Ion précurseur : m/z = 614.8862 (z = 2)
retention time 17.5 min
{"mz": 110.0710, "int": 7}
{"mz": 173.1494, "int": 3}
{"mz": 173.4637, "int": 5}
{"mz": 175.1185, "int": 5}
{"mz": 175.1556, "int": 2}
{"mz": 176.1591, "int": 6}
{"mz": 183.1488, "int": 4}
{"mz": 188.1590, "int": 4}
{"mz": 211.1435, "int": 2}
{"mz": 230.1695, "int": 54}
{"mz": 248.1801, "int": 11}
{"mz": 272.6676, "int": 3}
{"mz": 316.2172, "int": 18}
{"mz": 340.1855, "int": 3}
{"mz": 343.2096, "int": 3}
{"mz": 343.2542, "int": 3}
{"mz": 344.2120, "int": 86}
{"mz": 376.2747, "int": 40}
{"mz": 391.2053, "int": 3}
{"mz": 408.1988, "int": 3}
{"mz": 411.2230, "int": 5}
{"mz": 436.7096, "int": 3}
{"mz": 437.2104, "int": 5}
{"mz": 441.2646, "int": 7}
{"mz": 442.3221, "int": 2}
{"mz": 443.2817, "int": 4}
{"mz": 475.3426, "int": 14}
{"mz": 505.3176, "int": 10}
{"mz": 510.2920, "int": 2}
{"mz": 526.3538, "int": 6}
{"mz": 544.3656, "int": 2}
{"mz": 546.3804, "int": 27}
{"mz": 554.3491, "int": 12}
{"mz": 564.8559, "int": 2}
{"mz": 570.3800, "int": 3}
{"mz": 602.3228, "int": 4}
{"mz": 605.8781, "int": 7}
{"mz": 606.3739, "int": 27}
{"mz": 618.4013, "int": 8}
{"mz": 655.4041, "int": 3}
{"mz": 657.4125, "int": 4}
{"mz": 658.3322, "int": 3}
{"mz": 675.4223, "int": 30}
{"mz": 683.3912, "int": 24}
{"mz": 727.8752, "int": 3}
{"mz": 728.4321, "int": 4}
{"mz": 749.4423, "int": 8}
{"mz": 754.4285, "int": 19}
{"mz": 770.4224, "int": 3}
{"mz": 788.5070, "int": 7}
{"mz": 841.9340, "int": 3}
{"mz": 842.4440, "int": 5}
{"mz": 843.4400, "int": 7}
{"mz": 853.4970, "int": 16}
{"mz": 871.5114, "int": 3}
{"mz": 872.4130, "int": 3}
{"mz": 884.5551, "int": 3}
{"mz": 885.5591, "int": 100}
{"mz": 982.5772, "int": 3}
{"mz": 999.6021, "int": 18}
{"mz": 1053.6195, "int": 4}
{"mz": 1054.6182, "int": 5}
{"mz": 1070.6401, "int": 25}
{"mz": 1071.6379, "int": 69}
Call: [+229.1629]-NPIEAVK[+229.1629]
Certainty: high
Molecular formula: C50[13C]8H99N11[15N]2O15
Precursor error: -1.2 ppm
Matched intensity: 66%
Cleavages seen: 6 of 6
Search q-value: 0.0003
Protein's organism: Chaetomium thermophilum
Neutral mass: 1227.758 Da
Stretches of unproven order: none
Fragment assignments:
mz,ion
183.1488,internal PI-CO
211.1435,internal PI
230.1695,intact tag
316.2172,a1
340.1855,internal PIE
344.2120,b1
376.2747,y1
411.2230,internal PIEA
441.2646,b2
443.2817,y6(2+)
475.3426,y2
510.2920,internal PIEAV
526.3538,a3
546.3804,y3
554.3491,b3
605.8781,precursor-H2O(2+)
606.3739,precursor-NH3(2+)
657.4125,y4-H2O
675.4223,y4
683.3912,b4
754.4285,b5
788.5070,y5
853.4970,b6
885.5591,y6

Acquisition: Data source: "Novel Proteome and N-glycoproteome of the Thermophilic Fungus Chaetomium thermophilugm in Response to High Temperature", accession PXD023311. The sample originates from Thermochaetoides thermophila. Sample details: strain: CGMCC 3.17990; material: mycelium; medium: CCM medium; time: 3 days growth; temperature: 30, 50 and 55 °C mixed in one TMT set; fraction: 7. enzyme=trypsin. For these measurements the instrument was Q Exactive Plus and fragmentation was done by HCD.